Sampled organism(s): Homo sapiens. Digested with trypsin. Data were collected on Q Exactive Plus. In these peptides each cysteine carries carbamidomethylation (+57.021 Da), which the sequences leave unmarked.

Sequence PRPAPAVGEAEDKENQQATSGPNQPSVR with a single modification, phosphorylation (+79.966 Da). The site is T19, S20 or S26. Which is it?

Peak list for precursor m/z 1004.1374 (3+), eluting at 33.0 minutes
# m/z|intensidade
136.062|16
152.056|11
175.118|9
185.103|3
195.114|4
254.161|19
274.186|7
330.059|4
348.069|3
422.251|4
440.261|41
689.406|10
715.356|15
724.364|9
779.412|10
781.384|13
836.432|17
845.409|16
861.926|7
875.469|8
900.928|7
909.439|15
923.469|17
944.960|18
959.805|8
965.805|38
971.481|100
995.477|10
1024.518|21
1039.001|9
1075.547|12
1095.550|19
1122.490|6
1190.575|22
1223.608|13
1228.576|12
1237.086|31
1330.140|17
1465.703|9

The site is S26, and the peptide is written PRPAPAVGEAEDKENQQATSGPNQPS(ph)VR. Placement on S26 fits b20^2+ at 1039.001 and b24^2+ at 1237.086; placement on S20 does not. b19^2+ at 995.477, b20^2+ at 1039.001 and b24^2+ at 1237.086 will fit S26 but will not fit T19.

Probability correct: 99%
Ions assigned:
175.118 y1
254.161 b2
274.186 y2
422.251 b4
440.261 y4-98
689.406 b7
715.356 b14-18^2+
724.364 b14^2+
779.412 y7-98
781.384 b15^2+
836.432 y8-98
845.409 b16^2+
861.926 y16-98^2+
875.469 b9
900.928 b17-17^2+
909.439 b17^2+
923.469 y9-98
944.960 b18^2+
971.481 p-98^3+
995.477 b19^2+
1024.518 y10-98
1039.001 b20^2+
1075.547 b11
1095.550 y11-98
1122.490 y10
1190.575 b12
1223.608 y12-98
1228.576 b24-17^2+
1237.086 b24^2+
1330.140 y26-98^2+
1465.703 y14-98